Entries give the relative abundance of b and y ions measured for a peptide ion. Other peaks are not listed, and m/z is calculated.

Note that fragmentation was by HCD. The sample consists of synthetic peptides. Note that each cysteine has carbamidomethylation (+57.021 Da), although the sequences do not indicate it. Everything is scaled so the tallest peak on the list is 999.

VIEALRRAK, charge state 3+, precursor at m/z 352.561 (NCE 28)
213.160 30 b2
357.740 100 y6++
422.262 799 y7++
478.804 999 y8++

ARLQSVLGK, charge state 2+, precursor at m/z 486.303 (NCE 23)
147.113 260 y1
204.134 789 y2
228.146 40 b2
317.218 360 y3
328.198 60 b6++
341.230 20 b3
384.740 40 b7++
416.287 30 y4
469.288 120 b4
503.319 80 y5
556.320 70 b5
655.389 679 b6
744.461 90 y7
768.473 999 b7
825.494 509 b8

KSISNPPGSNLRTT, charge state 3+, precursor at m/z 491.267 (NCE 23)
120.066 40 y1
221.113 20 y2
302.674 20 y5++
314.177 80 b6++
329.218 20 b3
346.190 30 y6++
362.703 20 b7++
377.214 80 y3
391.214 30 b8++
416.250 20 b4
423.227 110 y8++
434.730 30 b9++
471.754 999 y9++
490.298 90 y4
491.751 30 b10++
528.775 10 y10++
530.293 669 b5
548.293 10 b11++
604.341 160 y5
626.344 30 b12++
627.346 130 b6
691.373 80 y6
748.395 300 y7
781.420 40 b8
845.448 360 y8
868.452 20 b9
942.500 10 y9

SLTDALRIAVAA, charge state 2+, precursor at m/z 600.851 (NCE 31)
161.092 949 y2
201.123 729 b2
260.160 120 y3
302.171 150 b3
331.198 20 y4
379.214 240 b7++
417.198 50 b4
435.756 170 b8++
471.274 330 b9++
488.235 60 b5
520.809 90 b10++
556.327 30 b11++
601.319 170 b6
713.467 240 y7
757.420 220 b7
784.504 290 y8
870.504 210 b8
899.531 450 y9
941.541 869 b9
1000.579 999 y10
1040.610 849 b10
1111.647 60 b11

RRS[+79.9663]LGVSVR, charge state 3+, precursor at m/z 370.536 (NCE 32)
157.108 290 b2++
175.119 559 y1
181.113 30 y3++
230.648 20 y4++
240.608 310 b3++
274.187 120 y2
297.150 20 b4++
313.210 40 b2
325.660 100 b5++
361.219 999 y3
375.195 40 b6++
418.711 20 b7++
460.288 270 y4
517.309 619 y5
630.393 310 y6

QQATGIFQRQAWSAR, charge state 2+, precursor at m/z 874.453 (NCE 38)
175.119 230 y1
246.156 30 y2
257.124 90 b2
328.162 40 b3
333.188 50 y3
519.267 50 y4
590.305 50 y5
660.352 10 y11++
710.876 20 y12++
718.363 80 y6
746.383 30 b7
810.424 20 y14++
874.464 999 y7
1030.543 10 b9
1229.639 20 b11
1573.787 20 b14

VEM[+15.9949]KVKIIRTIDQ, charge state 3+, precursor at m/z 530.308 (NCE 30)
147.076 659 y1
229.118 360 b2
262.103 260 y2
366.210 60 b6++
376.154 50 b3
422.752 90 b7++
429.756 30 y7++
479.294 10 b8++
493.803 60 y8++
504.249 100 b4
543.338 30 y9++
557.344 40 b9++
603.317 140 b5
607.385 100 y10++
607.868 260 b10++
632.336 170 y5
664.410 170 b11++
680.903 599 y11++
721.924 639 b12++
745.420 999 y6
844.496 20 b7
858.504 220 y7
986.599 80 y8
1085.668 50 y9
1214.729 10 b10